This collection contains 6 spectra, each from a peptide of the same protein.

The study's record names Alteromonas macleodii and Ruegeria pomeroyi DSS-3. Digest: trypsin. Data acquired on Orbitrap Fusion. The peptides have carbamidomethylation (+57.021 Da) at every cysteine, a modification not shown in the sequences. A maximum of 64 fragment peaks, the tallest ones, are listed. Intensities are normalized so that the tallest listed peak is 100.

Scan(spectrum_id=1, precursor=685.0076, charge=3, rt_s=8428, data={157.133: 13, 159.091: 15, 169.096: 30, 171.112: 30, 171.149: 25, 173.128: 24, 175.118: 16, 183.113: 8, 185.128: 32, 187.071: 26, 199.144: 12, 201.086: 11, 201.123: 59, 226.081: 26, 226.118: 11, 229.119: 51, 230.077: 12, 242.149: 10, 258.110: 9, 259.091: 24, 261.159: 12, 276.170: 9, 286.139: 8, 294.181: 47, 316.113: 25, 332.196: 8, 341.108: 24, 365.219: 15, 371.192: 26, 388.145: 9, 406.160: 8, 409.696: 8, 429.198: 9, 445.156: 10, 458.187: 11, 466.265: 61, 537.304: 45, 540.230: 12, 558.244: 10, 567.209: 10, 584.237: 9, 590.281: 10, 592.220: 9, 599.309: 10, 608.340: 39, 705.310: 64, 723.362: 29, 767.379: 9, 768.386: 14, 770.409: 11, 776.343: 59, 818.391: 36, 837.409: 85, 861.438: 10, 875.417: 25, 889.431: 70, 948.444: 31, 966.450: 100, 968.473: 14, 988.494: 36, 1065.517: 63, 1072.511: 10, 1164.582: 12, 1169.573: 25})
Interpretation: IGEEEFLAVVENDAATAFK
Probability: 99%
Peak annotations: 157.133 [LA-CO internal], 171.112 [b2+], 171.149 [VV-CO internal], 183.113 [y3++], 185.128 [LA internal], 187.071 [GE internal], 199.144 [VV internal], 201.123 [VE-CO internal], 229.119 [VE internal], 230.077 [ND internal], 258.110 [DAA internal], 259.091 [EE internal], 261.159 [FL internal], 276.170 [y2-H2O+], 294.181 [y2+], 316.113 [GEE internal], 332.196 [FLA internal], 365.219 [y3+], 406.160 [EEF internal], 429.198 [b4+], 445.156 [GEEE internal], 458.187 [VEND internal], 466.265 [y4+], 537.304 [y5+], 540.230 [b5-H2O+], 558.244 [b5+], 608.340 [y6+], 705.310 [b6+], 723.362 [y7+], 818.391 [b7+], 837.409 [y8+], 861.438 [a8+], 889.431 [b8+], 948.444 [y9-H2O+], 966.450 [y9+], 988.494 [b9+], 1065.517 [y10+], 1164.582 [y11+]

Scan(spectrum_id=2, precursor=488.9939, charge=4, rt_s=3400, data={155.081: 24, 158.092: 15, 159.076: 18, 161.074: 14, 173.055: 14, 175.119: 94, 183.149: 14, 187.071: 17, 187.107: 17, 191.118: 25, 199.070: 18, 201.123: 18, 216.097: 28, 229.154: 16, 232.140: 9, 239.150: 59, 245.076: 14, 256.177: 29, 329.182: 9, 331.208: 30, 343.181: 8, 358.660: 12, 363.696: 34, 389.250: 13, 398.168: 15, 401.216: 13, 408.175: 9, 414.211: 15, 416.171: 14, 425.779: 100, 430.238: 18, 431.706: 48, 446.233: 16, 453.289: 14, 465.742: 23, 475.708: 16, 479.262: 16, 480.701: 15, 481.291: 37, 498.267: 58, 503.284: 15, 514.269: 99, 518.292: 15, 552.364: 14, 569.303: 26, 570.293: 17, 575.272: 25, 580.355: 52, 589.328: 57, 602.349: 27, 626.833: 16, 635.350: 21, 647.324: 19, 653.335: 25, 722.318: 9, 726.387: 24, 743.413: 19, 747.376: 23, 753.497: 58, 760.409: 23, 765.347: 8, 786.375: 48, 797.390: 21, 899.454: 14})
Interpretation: VRPQGDSGEPGFHAETLR
Probability: 99%
Peak annotations: 158.092 [y1-NH3+], 175.119 [y1+], 232.140 [b4-H2O++], 239.150 [b2-NH3+], 256.177 [b2+], 343.181 [y9+++], 363.696 [y6++], 389.250 [y3+], 398.168 [PQGD internal], 453.289 [a4+], 465.742 [y8++], 481.291 [b4+], 514.269 [y9++], 518.292 [y4+], 589.328 [y5+], 653.335 [b6+], 726.387 [y6+], 797.390 [b8+]

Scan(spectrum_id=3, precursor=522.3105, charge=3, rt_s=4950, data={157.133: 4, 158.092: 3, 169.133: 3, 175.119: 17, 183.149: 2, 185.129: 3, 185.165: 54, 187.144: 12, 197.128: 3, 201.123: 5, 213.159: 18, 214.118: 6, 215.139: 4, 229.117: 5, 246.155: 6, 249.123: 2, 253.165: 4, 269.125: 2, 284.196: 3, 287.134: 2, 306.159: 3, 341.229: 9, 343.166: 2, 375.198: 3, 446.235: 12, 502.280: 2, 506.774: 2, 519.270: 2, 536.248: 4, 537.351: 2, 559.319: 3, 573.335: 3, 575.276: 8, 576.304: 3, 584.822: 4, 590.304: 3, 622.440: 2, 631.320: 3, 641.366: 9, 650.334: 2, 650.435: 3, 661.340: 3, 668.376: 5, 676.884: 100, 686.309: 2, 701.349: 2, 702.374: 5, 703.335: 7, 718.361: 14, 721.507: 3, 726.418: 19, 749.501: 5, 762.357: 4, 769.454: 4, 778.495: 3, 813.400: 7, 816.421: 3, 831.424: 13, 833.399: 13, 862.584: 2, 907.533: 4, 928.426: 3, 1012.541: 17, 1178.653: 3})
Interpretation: LVALRPVIQEAAER
Probability: 99%
Peak annotations: 157.133 [AL-CO internal], 158.092 [y1-NH3+], 169.133 [PV-CO internal], 175.119 [y1+], 185.129 [AL internal], 185.165 [a2+], 197.128 [PV internal], 213.159 [b2+], 284.196 [b3+], 287.134 [y2-NH3+], 341.229 [ALR internal], 343.166 [y6-H2O++], 375.198 [y3+], 446.235 [y4+], 506.774 [y9++], 575.276 [y5+], 584.822 [y10++], 622.440 [a6+], 641.366 [y11++], 650.435 [b6+], 668.376 [y12-NH3++], 676.884 [y12++], 686.309 [y6-NH3+], 703.335 [y6+], 721.507 [a7+], 726.418 [y13++], 749.501 [b7+], 816.421 [y7+], 862.584 [b8+], 1012.541 [y9+]

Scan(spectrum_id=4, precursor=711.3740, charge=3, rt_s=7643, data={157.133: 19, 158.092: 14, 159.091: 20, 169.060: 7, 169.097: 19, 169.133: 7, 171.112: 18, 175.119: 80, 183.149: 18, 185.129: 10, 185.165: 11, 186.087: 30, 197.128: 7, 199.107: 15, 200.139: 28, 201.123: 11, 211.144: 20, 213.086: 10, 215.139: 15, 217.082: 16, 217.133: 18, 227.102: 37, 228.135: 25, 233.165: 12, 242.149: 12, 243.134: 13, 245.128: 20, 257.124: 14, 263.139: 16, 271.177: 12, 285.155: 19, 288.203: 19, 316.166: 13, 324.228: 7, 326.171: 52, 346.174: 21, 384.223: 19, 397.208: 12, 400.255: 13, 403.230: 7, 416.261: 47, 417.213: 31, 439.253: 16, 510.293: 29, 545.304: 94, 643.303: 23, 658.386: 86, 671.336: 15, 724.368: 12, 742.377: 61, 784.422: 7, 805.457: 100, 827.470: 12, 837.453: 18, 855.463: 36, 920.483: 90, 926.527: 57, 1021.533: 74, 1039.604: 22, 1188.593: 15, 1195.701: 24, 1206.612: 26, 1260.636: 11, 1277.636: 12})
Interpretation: APFTPEVLAGQTDFLEQIR
Probability: 99%
Peak annotations: 157.133 [LA-CO internal], 158.092 [y1-NH3+], 169.097 [b2+], 171.112 [TP-CO internal], 175.119 [y1+], 185.129 [LA internal], 186.087 [GQ internal], 199.107 [TP internal], 215.139 [LE-CO internal], 217.082 [TD internal], 217.133 [PF-CO internal], 227.102 [PE internal], 242.149 [QI internal], 243.134 [LE internal], 245.128 [PF internal], 257.124 [AGQ internal], 271.177 [y2-NH3+], 288.203 [y2+], 316.166 [b3+], 326.171 [PEV internal], 346.174 [PFT internal], 403.230 [y6++], 416.261 [y3+], 417.213 [b4+], 439.253 [PEVL internal], 510.293 [PEVLA internal], 545.304 [y4+], 643.303 [b6+], 658.386 [y5+], 671.336 [PFTPEV internal], 724.368 [b7-H2O+], 742.377 [b7+], 805.457 [y6+], 827.470 [a8+], 837.453 [b8-H2O+], 855.463 [b8+], 920.483 [y7+], 1021.533 [y8+], 1188.593 [y10-H2O+], 1206.612 [y10+], 1277.636 [y11+]

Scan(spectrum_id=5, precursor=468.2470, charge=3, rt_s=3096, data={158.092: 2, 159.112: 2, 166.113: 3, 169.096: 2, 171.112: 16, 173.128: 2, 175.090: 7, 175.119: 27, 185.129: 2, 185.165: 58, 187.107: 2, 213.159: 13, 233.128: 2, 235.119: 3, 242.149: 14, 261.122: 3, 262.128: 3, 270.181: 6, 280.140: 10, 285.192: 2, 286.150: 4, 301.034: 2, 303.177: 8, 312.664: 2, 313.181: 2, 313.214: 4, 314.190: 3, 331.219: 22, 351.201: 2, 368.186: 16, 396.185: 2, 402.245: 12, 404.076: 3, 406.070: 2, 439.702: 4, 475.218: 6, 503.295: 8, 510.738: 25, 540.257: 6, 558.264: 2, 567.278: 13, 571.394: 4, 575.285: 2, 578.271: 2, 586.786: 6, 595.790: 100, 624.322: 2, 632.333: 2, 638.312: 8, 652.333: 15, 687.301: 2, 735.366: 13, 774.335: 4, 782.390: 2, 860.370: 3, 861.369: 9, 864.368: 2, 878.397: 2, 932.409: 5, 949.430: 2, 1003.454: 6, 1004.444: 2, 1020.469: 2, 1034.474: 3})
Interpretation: VIGIAASSEEDRR
Probability: 99%
Peak annotations: 158.092 [y1-NH3+], 166.113 [y2++], 171.112 [IG internal], 175.119 [y1+], 185.129 [IA internal], 185.165 [a2+], 213.159 [b2+], 242.149 [GIA internal], 270.181 [b3+], 314.190 [y2-NH3+], 331.219 [y2+], 396.185 [y6++], 439.702 [y7++], 475.218 [y8++], 510.738 [y9++], 558.264 [y4-NH3+], 567.278 [y10++], 575.285 [y4+], 586.786 [y11-H2O++], 595.790 [y11++], 652.333 [y12++], 687.301 [y5-NH3+], 774.335 [y6-NH3+], 861.369 [y7-NH3+], 878.397 [y7+], 932.409 [y8-NH3+], 949.430 [y8+], 1020.469 [y9+]

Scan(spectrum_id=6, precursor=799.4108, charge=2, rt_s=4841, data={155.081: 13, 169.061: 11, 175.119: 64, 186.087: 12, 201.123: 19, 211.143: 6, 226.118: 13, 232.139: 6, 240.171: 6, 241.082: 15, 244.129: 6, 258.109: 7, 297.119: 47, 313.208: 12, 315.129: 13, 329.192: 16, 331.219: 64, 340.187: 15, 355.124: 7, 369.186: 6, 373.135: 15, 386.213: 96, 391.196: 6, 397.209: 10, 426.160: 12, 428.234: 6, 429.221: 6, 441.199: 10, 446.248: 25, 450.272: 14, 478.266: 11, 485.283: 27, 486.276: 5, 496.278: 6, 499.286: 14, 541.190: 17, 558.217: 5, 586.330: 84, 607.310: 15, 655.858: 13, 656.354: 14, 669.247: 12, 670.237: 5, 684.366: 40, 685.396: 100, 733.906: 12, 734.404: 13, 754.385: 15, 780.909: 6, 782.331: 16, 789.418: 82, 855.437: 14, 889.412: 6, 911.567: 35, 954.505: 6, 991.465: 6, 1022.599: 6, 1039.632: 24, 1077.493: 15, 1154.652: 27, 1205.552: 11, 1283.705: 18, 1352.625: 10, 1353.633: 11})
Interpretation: EGQEDQLIVTVGPGR
Probability: 99%
Peak annotations: 155.081 [GP internal], 169.061 [b2-H2O+], 175.119 [y1+], 186.087 [GQ internal], 201.123 [VT internal], 232.139 [y2+], 258.109 [QE internal], 297.119 [b3-H2O+], 315.129 [b3+], 329.192 [y3+], 355.124 [QED-H2O internal], 369.186 [y4-NH3+], 373.135 [QED internal], 386.213 [y4+], 426.160 [b4-H2O+], 485.283 [y5+], 541.190 [b5-H2O+], 586.330 [y6+], 669.247 [b6-H2O+], 670.237 [b6-NH3+], 685.396 [y7+], 782.331 [b7-H2O+], 911.567 [y9+], 1022.599 [y10-NH3+], 1039.632 [y10+], 1154.652 [y11+], 1283.705 [y12+]
Apparently also in the isolation window: DKFQSTWEAAAEGR (2+), giving 244.129 [b2+], 391.196 [b3+], 889.412 [y8+], 1077.493 [y10+], 1205.552 [y11+], 1352.625 [y12+]

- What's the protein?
  ABC transporter, transmembrane ATP-binding protein, putative (SPO0574, Q5LVX1, Ruegeria pomeroyi).

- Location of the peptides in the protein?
  VIGIAASSEEDRR (406-418), VRPQGDSGEPGFHAETLR (478-495), LVALRPVIQEAAER (559-572), APFTPEVLAGQTDFLEQIR (604-622), EGQEDQLIVTVGPGR (961-975), IGEEEFLAVVENDAATAFK (1003-1021).

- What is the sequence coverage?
  A total of 98 of 1032 residues (9%).